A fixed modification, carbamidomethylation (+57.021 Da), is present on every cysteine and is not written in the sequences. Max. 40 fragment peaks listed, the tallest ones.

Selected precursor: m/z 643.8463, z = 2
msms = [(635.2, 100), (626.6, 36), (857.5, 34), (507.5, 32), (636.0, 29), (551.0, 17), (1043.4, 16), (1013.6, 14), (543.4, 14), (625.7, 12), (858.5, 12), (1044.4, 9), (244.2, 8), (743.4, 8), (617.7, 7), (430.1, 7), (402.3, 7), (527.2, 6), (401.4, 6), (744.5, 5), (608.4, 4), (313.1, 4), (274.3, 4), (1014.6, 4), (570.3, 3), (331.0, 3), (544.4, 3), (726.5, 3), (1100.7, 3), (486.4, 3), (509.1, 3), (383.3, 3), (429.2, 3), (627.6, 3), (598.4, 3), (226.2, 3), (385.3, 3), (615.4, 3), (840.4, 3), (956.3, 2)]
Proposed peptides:
  WSGVNVTGGGKPK, almost certain
Modified residues: none
Chemical formula: C57H91N17O17
Monoisotopic mass: 1285.6779 Da
Share of listed intensity explained: 68%
Precursor neutral mass: 1285.678 Da
Residues whose order the peaks leave open: V6-T7, G9-K11, P12-K13
Annotation:
635.2,precursor-18(2+)
857.5,y9
507.5,y11(2+)
551.0,y12(2+)
1043.4,b11
1013.6,y11
543.4,y6
1044.4,b11 13C
244.2,y2
743.4,y8
430.1,b4
402.3,a4
527.2,b5-17
313.1,b3-18
274.3,b2
1014.6,y11 13C
331.0,b3
1100.7,y12
486.4,y5
226.2,y2-18
615.4,a6

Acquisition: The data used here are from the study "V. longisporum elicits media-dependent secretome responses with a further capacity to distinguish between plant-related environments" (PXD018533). Sample source (organism): Verticillium longisporum. Sample details: strain: Vl43; material: culture supernatant (exoproteome); medium: simulated xylem medium; time: 4 days in test medium after 4 days pre-culture. The protease here was trypsin. Precursors were fragmented using CID; instrument: LTQ Orbitrap Velos. MS2 resolution: low (0.5 m/z tolerance).